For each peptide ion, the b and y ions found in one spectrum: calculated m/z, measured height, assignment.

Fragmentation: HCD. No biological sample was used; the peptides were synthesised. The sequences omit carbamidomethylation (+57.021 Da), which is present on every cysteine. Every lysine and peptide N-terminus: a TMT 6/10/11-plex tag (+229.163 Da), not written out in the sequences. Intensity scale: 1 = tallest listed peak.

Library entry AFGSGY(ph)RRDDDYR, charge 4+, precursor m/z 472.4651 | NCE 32
175.119 0.080 (y1)
301.207 0.190 (b1)
338.182 0.860 (y2)
402.199 0.060 (b8^3)
420.186 0.010 (y6^2)
432.510 0.020 (y9^3)
440.541 0.200 (b9^3)
448.276 0.110 (b2)
453.209 0.160 (y3)
461.521 0.020 (y10^3)
478.884 0.420 (b10^3)
480.528 0.030 (y11^3)
505.297 0.210 (b3)
517.226 1.000 (b11^3)
529.551 0.070 (y12^3)
568.236 0.070 (y4)
571.580 0.040 (b12^3)
592.329 0.020 (b4)
648.262 0.040 (y9^2)
683.263 0.050 (y5)
691.778 0.020 (y10^2)
720.289 0.030 (y11^2)
793.823 0.030 (y12^2)

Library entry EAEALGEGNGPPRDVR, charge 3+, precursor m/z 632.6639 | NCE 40
175.119 0.350 (y1)
274.187 1.000 (y2)
359.213 0.110 (b1)
370.214 0.020 (y6^2)
389.214 0.030 (y3)
430.250 0.060 (b2)
484.257 0.060 (y9^2)
559.292 0.240 (b3)
577.289 0.010 (y11^2)
630.330 0.310 (b4)
669.350 0.020 (y13^2)
743.414 0.120 (b5)
754.389 0.050 (b13^2)
769.390 0.050 (y15^2)
800.435 0.110 (b6)
811.902 0.390 (b14^2)
861.436 0.030 (b15^2)
929.478 0.060 (b7)
986.499 0.040 (b8)
1100.542 0.040 (b9)
1153.571 0.020 (y11)
1157.564 0.040 (b10)
1266.655 0.010 (y12)

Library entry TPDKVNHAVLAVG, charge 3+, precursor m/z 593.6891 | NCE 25
175.108 0.429 (y2)
557.337 0.429 (b6^2)
625.867 0.429 (b7^2)
661.385 0.714 (b8^2)
710.919 1.000 (b9^2)
767.461 0.429 (b10^2)
802.980 1.000 (b11^2)